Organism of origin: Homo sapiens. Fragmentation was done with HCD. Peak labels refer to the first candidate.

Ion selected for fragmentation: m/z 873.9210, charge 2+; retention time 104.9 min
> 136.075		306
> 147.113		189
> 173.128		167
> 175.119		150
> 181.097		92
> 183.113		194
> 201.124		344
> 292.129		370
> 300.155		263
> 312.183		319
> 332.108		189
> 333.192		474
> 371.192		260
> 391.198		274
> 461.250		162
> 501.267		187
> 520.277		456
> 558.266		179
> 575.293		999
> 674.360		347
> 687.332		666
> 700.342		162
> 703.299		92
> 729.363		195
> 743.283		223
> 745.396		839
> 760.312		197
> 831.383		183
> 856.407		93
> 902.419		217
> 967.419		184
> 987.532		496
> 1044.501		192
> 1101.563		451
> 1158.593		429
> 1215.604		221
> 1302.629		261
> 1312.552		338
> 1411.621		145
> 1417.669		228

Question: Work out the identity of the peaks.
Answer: 147.113 y1 | 173.128 a2 | 183.113 b2-H2O | 201.124 b2 | 300.155 internal EAV | 332.108 internal SED | 333.192 y2 | 461.250 y3 | 558.266 y4-NH3 | 575.293 y4 | 674.360 y5 | 700.342 y12-H2O^2+ | 743.283 b7-NH3 | 745.396 y6 | 760.312 b7 | 987.532 y8 | 1101.563 y9 | 1215.604 y10 | 1302.629 y11 | 1417.669 y12

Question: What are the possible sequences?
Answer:
  ISEDSNNIEAVNQWK, probability 0.99